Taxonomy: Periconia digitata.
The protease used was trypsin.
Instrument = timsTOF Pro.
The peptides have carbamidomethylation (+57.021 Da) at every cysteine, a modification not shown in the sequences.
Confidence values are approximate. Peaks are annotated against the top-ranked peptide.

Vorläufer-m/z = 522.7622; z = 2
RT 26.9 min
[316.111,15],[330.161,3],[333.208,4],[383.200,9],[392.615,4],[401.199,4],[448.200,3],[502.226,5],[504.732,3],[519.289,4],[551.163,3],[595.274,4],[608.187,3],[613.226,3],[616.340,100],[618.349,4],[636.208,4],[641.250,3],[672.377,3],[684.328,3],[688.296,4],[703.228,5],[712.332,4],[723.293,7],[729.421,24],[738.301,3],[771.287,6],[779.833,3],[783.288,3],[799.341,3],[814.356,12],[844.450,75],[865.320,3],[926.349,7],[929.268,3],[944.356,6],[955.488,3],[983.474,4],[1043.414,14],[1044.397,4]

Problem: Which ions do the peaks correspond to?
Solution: 333.208 [y3 +VSK]; 519.289 [y4 +W]; 616.340 [y5 +P]; 729.421 [y6 +I]; 844.450 [y7 +D]; 316.111 [b3 +AED]; 712.332 [b6 +IPW]; 955.488 [y8-H2O]; 684.328 [a6]

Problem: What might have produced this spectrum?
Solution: AEDIPWVSK
Probability: 99%
Also possible: nothing close